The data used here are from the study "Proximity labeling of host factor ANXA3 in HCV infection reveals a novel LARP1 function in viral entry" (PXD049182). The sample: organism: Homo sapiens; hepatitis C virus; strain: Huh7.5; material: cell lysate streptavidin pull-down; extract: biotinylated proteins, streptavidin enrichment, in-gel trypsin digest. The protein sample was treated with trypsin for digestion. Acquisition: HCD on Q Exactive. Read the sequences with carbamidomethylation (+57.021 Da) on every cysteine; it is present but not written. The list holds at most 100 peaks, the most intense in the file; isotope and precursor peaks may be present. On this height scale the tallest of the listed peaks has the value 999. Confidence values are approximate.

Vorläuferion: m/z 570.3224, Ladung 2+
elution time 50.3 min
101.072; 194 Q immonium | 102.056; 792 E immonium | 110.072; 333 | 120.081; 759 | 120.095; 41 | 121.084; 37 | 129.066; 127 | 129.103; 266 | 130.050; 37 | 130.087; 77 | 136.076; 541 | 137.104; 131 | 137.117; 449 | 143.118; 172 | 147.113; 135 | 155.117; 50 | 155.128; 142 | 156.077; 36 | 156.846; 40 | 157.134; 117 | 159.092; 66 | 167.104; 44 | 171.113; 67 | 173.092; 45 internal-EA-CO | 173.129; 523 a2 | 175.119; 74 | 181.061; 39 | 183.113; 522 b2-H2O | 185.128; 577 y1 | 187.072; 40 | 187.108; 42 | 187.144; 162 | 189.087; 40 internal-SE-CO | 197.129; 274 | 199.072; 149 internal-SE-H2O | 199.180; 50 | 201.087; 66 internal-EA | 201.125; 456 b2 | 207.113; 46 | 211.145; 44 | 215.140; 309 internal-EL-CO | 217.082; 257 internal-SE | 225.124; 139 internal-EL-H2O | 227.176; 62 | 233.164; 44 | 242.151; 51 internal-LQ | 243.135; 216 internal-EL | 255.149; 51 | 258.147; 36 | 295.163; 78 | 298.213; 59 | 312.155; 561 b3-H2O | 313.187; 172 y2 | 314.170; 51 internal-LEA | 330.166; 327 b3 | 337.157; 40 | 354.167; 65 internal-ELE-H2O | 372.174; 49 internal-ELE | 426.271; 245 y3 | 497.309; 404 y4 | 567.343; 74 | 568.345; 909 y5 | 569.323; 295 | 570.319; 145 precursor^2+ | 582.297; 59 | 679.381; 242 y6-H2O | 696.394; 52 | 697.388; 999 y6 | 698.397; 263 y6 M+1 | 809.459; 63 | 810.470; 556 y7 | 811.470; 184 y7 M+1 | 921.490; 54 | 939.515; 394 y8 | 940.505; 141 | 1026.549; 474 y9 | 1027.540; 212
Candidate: LSELEAALQR(+10) (confidence 99%)
Modified residues: a heavy SILAC label on R10
Formula: C42[13C]6H84N10[15N]4O17
Calculated monoisotopic mass: 1138.6222 Da
Explained intensity: 64%
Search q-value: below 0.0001